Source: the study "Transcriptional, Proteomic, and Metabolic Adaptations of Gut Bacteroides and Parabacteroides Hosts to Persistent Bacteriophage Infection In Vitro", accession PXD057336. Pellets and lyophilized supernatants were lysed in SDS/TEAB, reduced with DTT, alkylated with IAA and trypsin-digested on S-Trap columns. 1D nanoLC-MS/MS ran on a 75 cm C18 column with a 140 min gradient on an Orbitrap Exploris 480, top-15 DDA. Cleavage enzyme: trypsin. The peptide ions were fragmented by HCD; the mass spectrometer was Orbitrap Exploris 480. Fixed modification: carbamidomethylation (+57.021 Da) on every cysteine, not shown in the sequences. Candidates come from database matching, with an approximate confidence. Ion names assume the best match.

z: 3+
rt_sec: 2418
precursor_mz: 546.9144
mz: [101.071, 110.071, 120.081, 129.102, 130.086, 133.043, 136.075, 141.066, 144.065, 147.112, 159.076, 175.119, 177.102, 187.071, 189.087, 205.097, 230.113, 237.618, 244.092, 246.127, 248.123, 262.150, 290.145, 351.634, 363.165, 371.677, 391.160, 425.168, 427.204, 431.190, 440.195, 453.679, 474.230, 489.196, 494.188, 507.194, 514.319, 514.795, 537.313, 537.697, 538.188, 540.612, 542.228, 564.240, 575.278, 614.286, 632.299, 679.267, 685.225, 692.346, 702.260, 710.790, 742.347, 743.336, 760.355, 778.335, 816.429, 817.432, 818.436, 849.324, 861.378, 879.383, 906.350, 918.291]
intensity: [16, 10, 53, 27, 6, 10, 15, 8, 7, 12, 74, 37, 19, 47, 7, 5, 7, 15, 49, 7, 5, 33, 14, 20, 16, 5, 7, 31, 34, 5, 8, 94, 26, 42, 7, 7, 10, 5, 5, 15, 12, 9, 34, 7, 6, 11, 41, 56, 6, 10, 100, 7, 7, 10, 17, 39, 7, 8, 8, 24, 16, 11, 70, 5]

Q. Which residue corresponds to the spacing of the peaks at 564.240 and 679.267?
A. Delta = 115.027; match: aspartate (D) (residue mass 115.027).

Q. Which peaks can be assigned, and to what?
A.
- 175.119: y1 +R
- 262.150: y2 +S
- 474.230: y4 +PD
- 237.618: y4^2+
- 575.278: y5 +T
- 632.299: y6 +G
- 760.355: y7 +Q
- 564.240: b4
- 679.267: b5 +D
- 778.335: b6 +V
- 879.383: b7 +T
- 440.195: b7^2+
- 614.286: y6-18
- 742.347: y7-18
- 743.336: y7-17
- 371.677: y7-18^2+
- 861.378: b7-18
- 431.190: b7-18^2+
- 101.071: immonium Q
- 136.075: immonium Y

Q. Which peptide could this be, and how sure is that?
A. DREYDVTQGTPDSR
How sure: very high

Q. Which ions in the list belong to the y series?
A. y1, y2, y4, y5, y6 and y7.

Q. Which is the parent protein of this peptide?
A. Topoisomerase IV subunit A (BT_3579, Q8A1S9, Bacteroides thetaiotaomicron), residues 563 to 576; it is shared, with other genes numbering 7.